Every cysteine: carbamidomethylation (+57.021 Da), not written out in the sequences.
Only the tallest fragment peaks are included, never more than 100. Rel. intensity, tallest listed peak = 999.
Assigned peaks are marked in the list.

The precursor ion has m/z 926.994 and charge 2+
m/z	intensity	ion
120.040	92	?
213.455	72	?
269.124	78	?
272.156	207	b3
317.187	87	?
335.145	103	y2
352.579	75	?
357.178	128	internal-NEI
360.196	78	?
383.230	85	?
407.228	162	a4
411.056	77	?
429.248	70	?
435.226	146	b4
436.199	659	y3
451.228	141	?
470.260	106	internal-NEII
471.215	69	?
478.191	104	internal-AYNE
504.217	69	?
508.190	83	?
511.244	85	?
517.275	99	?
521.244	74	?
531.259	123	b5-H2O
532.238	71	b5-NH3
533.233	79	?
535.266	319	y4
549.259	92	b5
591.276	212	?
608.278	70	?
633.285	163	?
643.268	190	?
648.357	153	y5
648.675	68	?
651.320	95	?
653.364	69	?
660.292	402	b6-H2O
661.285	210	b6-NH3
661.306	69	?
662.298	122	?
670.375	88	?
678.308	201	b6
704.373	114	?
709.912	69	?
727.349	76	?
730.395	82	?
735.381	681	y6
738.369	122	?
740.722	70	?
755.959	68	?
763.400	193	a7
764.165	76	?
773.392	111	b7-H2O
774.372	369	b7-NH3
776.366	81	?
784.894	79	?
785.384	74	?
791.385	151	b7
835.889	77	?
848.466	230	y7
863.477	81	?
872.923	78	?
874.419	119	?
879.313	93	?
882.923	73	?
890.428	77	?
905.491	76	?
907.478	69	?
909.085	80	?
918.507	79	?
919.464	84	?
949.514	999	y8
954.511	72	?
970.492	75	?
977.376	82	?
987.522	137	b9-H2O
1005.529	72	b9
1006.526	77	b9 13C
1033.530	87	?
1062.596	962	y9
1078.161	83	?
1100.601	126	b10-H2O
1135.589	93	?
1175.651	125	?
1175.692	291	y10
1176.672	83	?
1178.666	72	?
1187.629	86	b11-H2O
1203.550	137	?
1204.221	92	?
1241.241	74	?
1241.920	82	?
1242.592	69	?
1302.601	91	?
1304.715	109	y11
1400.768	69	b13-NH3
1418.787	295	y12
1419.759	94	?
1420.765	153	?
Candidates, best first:
1) SLAYNEIITISLVTCR: almost certain
PTMs: only the fixed ones; Calculated mass: 1851.9764 Da; Intensity explained: 57%; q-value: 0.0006; Organism: Homo sapiens; Residues the ladder does not order: S1-A3, C15-R16

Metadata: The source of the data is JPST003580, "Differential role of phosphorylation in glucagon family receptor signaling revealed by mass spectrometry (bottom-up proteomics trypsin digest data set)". This sample is of Homo sapiens origin. Experimental condition: strain: FreeStyle 293-F; material: cells; treatment: biotinylated GCGR antagonist; dose: 1 µM; time: 10 min. The proteins underwent trypsin digestion.